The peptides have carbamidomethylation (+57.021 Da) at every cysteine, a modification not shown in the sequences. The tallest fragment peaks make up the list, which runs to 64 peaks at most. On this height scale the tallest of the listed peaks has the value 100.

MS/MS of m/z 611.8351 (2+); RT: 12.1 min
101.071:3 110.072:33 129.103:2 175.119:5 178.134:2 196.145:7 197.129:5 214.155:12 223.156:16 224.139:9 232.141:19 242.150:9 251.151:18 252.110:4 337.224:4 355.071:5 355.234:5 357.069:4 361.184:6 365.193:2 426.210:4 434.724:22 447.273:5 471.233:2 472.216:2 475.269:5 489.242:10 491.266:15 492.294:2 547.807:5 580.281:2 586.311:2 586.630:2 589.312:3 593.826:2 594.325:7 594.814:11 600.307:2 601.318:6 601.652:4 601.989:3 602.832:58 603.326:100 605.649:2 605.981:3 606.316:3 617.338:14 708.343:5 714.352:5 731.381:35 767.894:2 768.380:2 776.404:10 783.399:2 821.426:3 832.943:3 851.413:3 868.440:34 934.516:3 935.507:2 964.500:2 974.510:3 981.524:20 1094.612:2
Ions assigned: 603.326 precursor-NH3++ | 602.832 precursor-H2O++ | 731.381 y6 | 868.440 y7 | 110.072 immonium H | 434.724 y7++ | 981.524 y8 | 232.141 y2 | 251.151 int. LH | 223.156 int. LH-CO | 491.266 y8++ | 617.338 y5 | 214.155 a2 | 489.242 y4 | 242.150 b2 | 224.139 b2-H2O | 361.184 y3 | 714.352 y6-NH3 | 475.269 b4-NH3 | 547.807 y9++ | 355.234 b3 | 175.119 y1 | 426.210 y7-NH3++ | 337.224 b3-H2O | 252.110 int. HN | 589.312 b5-NH3 | 851.413 y7-NH3 | 101.071 a1 | 974.510 b8-NH3 | 600.307 y5-NH3 | 492.294 b4 | 964.500 y8-NH3 | 1094.612 y9 | 365.193 int. LHN | 471.233 y4-H2O | 472.216 y4-NH3
Sequences that fit:
  QLLHNKQEGR, 0.99
Modified residues: none; Bond coverage: 9 of 9; Source protein: Semenogelin-1 (SEMG1, P04279); Taxon: Homo sapiens; Precursor neutral mass: 1221.656 Da; Termini: one end was not made by the enzyme

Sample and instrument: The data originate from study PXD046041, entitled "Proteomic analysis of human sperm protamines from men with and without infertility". The sample derives from Homo sapiens. The peptides result from digestion with trypsin. Which instrument? Orbitrap Fusion Lumos.